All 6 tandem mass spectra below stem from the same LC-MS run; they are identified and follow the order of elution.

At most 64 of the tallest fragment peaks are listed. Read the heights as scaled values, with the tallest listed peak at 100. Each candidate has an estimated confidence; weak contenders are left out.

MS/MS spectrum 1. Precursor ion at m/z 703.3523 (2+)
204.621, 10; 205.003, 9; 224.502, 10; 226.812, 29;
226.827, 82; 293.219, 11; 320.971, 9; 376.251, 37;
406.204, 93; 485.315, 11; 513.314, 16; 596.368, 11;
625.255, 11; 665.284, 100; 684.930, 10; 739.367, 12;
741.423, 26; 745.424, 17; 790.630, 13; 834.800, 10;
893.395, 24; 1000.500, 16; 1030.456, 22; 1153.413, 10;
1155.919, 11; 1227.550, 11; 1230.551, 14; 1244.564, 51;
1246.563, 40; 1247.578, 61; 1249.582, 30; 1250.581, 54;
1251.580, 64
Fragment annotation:
| m/z | ion |
|---|---|
| 406.204 | y4 |
| 665.284 | y7 +SGD |
| 893.395 | y9 +ID |
| 1030.456 | y10 +H |
| 376.251 | b1 +[+304.2071]-A |
| 513.314 | b2 +H |
| 741.423 | b4 +ID |
| 1000.500 | b7 +SGD |
| 485.315 | a2 |
Peptide matches:
- [+304.2071]-AHIDSGDSSGR: 90%
PTMs: a TMTpro tag on the N-terminus

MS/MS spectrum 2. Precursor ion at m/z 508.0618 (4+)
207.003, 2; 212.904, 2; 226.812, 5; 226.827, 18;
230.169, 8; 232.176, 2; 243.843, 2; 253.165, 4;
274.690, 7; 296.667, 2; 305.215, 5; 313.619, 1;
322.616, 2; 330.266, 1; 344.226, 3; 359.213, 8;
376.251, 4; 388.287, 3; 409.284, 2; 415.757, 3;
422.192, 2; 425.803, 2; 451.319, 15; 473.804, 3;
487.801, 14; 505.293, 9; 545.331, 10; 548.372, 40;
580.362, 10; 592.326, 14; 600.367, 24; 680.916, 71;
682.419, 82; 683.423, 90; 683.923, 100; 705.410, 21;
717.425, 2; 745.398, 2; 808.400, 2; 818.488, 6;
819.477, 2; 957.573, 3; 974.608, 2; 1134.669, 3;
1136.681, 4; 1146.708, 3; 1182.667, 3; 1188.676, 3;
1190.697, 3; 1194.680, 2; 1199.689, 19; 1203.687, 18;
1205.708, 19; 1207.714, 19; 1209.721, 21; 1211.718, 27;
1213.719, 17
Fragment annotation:
| m/z | ion |
|---|---|
| 451.319 | y1 +K[+304.2071] |
| 580.362 | y2 +E |
| 717.425 | y3 +H |
| 359.213 | y3^2 |
| 415.757 | y4^2 +L |
| 425.803 | b2^2 +[+304.2071]-K[+304.2071]L |
| 600.367 | b5^2 +YAD |
| 305.215 | whole tag |
Peptide matches:
- [+304.2071]-K[+304.2071]LYADLHEK[+304.2071]: 90%
PTMs: a TMTpro tag on the N-terminus, a TMTpro tag on K1 and a TMTpro tag on K9
Looks chimeric with: [+304.2071]-AESLLRPK[+304.2071], 3+, precursor 507.99. Ions: b2 505.293, y2 548.372, b3 592.326, b4 705.410, b5 818.488, y7 1146.708

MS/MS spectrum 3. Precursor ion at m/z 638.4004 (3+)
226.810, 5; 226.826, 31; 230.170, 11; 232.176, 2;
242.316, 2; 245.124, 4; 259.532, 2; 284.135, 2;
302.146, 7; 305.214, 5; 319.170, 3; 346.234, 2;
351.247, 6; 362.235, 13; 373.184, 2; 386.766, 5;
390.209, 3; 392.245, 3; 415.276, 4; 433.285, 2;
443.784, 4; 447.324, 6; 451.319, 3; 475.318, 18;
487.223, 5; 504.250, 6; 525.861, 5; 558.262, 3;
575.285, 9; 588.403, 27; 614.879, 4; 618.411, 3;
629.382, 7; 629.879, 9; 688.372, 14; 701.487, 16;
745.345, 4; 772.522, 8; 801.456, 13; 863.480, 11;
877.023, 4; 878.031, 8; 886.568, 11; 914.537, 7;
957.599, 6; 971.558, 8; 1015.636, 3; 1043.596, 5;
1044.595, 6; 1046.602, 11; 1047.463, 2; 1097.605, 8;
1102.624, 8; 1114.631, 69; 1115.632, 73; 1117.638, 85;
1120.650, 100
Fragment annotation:
| m/z | ion |
|---|---|
| 451.319 | y1 +K[+304.2071] |
| 863.480 | y5 |
| 392.245 | b1 +[+304.2071]-S |
| 618.411 | b3 +LL |
| 525.861 | b4^2 +K[+304.2071] |
| 305.214 | whole tag |
Peptide matches:
- [+304.2071]-SLLK[+304.2071]PGEEK[+304.2071]: 90%
PTMs: a TMTpro tag on the N-terminus, a TMTpro tag on K4 and a TMTpro tag on K9
Looks chimeric with: [+304.2071]-GIILAGGAGSR, 2+, precursor 638.39. Ions: y3 319.170, y4 390.209, b2 475.318, y6 504.250, y7 575.285, b3 588.403, y8 688.372, b4 701.487, b5 772.522, y9 801.456, b7 886.568, y10 914.537, b8 957.599

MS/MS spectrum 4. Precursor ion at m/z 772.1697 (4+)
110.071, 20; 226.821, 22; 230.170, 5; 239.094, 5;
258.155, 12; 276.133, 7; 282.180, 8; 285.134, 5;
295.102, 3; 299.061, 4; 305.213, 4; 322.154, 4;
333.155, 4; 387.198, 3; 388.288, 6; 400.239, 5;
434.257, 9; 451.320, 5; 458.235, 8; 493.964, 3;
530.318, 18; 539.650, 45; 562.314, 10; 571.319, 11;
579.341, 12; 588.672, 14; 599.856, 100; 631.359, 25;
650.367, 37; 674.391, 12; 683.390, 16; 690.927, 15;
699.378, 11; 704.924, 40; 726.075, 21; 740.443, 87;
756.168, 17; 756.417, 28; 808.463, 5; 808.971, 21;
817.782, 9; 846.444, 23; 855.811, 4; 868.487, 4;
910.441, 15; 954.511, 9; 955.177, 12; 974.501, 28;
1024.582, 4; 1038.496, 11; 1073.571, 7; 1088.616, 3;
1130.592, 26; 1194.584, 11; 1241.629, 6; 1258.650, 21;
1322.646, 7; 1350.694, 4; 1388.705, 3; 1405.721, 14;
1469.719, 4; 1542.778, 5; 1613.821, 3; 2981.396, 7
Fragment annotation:
| m/z | ion |
|---|---|
| 322.154 | y2 +M[+15.9949]R |
| 910.441 | y7 |
| 1038.496 | y8 +Q |
| 1194.584 | y10 +GV |
| 1322.646 | y11 +Q |
| 1469.719 | y12 +F |
| 434.257 | b1 +[+304.2071]-E |
| 562.314 | b2 +Q |
| 599.856 | b5^2 +FGK[+304.2071] |
| 704.924 | b7^2 +PI |
| 740.443 | b8^2 +A |
| 808.971 | b9^2 +H |
| 539.650 | b9^3 |
| 588.672 | b10^3 +F |
| 631.359 | b11^3 +Q |
| 650.367 | b12^3 +G |
| 1024.582 | b13^2 +V |
| 683.390 | b13^3 |
| 1088.616 | b14^2 +Q |
| 726.075 | b14^3 |
| 817.782 | b16^3 +FQ |
| 258.155 | y2-CH4SO |
| 387.198 | y3-CH4SO |
| 458.235 | y4-CH4SO |
| 571.319 | y5-CH4SO |
| 699.378 | y6-CH4SO |
| 846.444 | y7-CH4SO |
| 974.501 | y8-CH4SO |
| 1073.571 | y9-CH4SO |
| 1130.592 | y10-CH4SO |
| 1258.650 | y11-CH4SO |
| 1405.721 | y12-CH4SO |
| 1542.778 | y13-CH4SO |
| 1613.821 | y14-CH4SO |
| 756.168 | p-CH4SO^4 |
| 276.133 | internal-QF |
| 282.180 | internal-PIA |
| 285.134 | internal-HF |
| 333.155 | internal-QFG |
| 110.071 | H immonium |
| 305.213 | whole tag |
| 756.417 | p-CH4SO^4 isotope |
Peptide matches:
- [+304.2071]-EQFGK[+304.2071]PIAHFQGVQFQLAEM[+15.9949]R: 99%
PTMs: a TMTpro tag on the N-terminus, a TMTpro tag on K5 and oxidation on M20

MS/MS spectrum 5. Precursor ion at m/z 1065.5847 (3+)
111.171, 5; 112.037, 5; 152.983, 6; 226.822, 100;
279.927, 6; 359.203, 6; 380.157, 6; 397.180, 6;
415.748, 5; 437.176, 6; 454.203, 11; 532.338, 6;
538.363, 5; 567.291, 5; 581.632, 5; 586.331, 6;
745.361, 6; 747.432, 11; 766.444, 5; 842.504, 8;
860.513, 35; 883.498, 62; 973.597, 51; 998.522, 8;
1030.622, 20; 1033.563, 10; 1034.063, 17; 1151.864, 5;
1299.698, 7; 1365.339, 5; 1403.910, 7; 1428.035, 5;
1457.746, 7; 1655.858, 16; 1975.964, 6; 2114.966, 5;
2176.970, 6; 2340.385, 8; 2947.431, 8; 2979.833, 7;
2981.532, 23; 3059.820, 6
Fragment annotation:
| m/z | ion |
|---|---|
| 359.203 | y3 +SPR |
| 586.331 | y5 +NL |
| 883.498 | y8 +PSI |
| 998.522 | y9 +D |
| 1299.698 | y12 +STI |
| 1457.746 | y14 +GT |
| 1655.858 | y16 +PT |
| 532.338 | b2 +[+304.2071]-NI |
| 747.432 | b4 +NT |
| 860.513 | b5 +L |
| 973.597 | b6 +L |
| 1030.622 | b7 +G |
| 842.504 | b5-H2O |
| 397.180 | internal-PNGQ |
Peptide matches:
- [+304.2071]-NINTLLGPNGQLPTGTSTIDPSINLSPR: 90%
PTMs: a TMTpro tag on the N-terminus

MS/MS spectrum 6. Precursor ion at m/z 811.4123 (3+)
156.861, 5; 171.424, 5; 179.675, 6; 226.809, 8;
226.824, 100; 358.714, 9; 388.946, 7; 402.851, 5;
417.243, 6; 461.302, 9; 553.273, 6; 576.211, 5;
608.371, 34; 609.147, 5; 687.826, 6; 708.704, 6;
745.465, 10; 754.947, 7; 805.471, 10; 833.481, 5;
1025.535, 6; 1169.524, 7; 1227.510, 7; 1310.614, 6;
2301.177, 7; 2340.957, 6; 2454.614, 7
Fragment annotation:
| m/z | ion |
|---|---|
| 553.273 | y5 |
| 1169.524 | y10 |
| 461.302 | b2 +[+304.2071]-GV |
| 608.371 | b3 +F |
| 833.481 | b5 +PQ |
Peptide matches:
- [+304.2071]-GVFPQMSVLENLEMGAYSR: 90%
PTMs: a TMTpro tag on the N-terminus

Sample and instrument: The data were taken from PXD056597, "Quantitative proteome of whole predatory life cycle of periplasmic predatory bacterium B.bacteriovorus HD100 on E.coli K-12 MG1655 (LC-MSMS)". The sample comes from Bdellovibrio bacteriovorus HD100. The sample: strain: HD100 and K-12 MG1655; material: cell pellet; genotype: wild type; medium: Ca/HEPES buffer. Proteins were digested with trypsin. Acquired on Orbitrap Fusion Lumos.